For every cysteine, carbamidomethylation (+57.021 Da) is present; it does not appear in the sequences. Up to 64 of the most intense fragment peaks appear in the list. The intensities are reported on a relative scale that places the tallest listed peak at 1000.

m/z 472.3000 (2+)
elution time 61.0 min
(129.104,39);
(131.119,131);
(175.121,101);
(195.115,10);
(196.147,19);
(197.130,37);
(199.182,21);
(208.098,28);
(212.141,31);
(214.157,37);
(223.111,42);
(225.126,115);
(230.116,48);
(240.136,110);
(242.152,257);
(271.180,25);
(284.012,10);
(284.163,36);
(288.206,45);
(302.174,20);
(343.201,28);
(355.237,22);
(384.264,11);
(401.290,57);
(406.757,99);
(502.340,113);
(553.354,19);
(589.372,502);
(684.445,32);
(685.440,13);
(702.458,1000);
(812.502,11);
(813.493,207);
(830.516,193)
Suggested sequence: IQLSTLLR, very strong, 99%
Modified residues: none
Elemental formula: C42H78N12O12
Backbone bonds with an ion: 7 of 7
From protein: TBC1 domain family member 15 (TBC1D15, Q8TC07)
Residues: 500-507
Species: Homo sapiens
Explained peaks: y1 175.12; a2 214.16; b2-NH3 225.13; b2 242.15; y2-NH3 271.18; internal LST-H2O 284.16; y2 288.21; internal LST 302.17; b3 355.24; y3-NH3 384.26; y3 401.29; y7-H2O^2 406.76; y4 502.34; y5 589.37; y6-H2O 684.45; y6 702.46; y7-H2O 812.50; y7-NH3 813.49; y7 830.52

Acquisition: Derived from Homo sapiens. For these spectra the fragmentation method was HCD.